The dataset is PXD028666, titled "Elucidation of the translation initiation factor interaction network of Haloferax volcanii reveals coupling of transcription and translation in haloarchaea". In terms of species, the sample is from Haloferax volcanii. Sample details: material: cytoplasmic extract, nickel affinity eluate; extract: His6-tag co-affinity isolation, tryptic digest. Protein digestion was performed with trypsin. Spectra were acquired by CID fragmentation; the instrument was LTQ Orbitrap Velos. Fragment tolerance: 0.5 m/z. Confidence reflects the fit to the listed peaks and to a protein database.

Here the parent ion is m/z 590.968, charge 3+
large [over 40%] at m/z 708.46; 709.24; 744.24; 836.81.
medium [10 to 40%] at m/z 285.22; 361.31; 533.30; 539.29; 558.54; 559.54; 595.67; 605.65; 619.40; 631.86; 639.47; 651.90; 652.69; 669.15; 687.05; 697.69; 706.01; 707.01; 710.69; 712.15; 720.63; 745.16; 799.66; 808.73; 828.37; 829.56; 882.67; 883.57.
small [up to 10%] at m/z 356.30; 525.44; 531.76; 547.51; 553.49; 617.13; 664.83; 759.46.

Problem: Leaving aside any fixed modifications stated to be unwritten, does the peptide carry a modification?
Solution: No modification to report.

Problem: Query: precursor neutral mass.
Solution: A neutral mass of 1769.882 Da follows from (m/z − 1.00728) × 3.

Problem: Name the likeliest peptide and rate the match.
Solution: VGQAILGHIGDAYDWR - 0.99

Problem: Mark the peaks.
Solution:
ion	m/z
b3	285.22
b4	356.30
y2	361.31
b11²⁺	531.76
y14³⁺	539.29
y10²⁺	595.67
y4 or b7	639.47
y11²⁺	651.90
b14²⁺	706.01
y12²⁺	708.46
y13²⁺	744.24
y15²⁺	836.81
y7	882.67

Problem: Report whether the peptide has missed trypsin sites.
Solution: No, none.

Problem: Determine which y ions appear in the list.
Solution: y2, y7, y10, y11, y12, y13, y14 and y15.

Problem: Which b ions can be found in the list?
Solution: b3, b4, b11 and b14.

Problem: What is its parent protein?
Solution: NAD-dependent glucose-6-phosphate dehydrogenase (azf, D4GS48), residues 14 to 29.